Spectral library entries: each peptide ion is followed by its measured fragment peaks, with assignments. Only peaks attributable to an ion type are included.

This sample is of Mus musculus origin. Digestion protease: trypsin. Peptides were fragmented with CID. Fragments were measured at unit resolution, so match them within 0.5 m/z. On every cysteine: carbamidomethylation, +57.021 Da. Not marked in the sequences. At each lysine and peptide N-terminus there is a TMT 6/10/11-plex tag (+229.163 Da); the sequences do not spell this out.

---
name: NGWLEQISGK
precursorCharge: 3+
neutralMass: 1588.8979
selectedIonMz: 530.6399
mz_values: [317.2, 376.2, 381.1, 415.3, 433.2, 434.2, 479.1, 520.2, 524.6, 535.8, 579.2, 587.2, 700.2, 829.2, 957.2]
intensity_values: [5, 20, 5, 23, 51, 7, 21, 72, 49, 20, 100, 5, 11, 5, 25]
ion: ["y4++", "y1+", "y5++", "b5++", "y2+", "y2+ isotope", "b6++", "y3+", "prec-H2O+++", "b7++", "b8++", "b3+", "b4+", "b5+", "b6+"]
Match probability: 0.99

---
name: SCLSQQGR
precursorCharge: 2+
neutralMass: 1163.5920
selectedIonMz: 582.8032
mz_values: [175.0, 317.2, 360.1, 477.1, 488.3, 561.9, 573.9, 575.3, 590.1, 659.1, 677.0, 688.2, 777.2, 787.1, 805.2, 806.1, 848.1, 933.3, 934.3, 990.2, 991.2]
intensity_values: [5, 10, 7, 17, 5, 19, 100, 13, 22, 6, 23, 9, 4, 8, 27, 5, 20, 17, 4, 16, 5]
ion: ["y1+", "b1+", "y3+", "b2+", "y4+", "a3+", "prec-H2O++", "y5+", "b3+", "b4-H2O+", "b4+", "y6+", "a5+", "b5-H2O+", "b5+", "b5+ isotope", "y7+", "b6+", "b6+ isotope", "b7+", "b7+ isotope"]
Match probability: 0.99

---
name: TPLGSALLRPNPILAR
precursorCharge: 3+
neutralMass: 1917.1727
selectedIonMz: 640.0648
mz_values: [303.2, 331.1, 569.5, 634.0, 675.4, 745.9, 756.1, 780.2, 781.2, 794.5, 836.9, 869.2, 872.4]
intensity_values: [5, 11, 18, 42, 15, 5, 7, 35, 11, 100, 18, 4, 32]
ion: ["a1+", "b1+", "b9++ or y5+", "prec-H2O+++", "b11++", "y14++", "b6+", "y7+", "y7+ isotope", "y15++", "b14++", "b7+", "b15++"]
Match probability: 0.99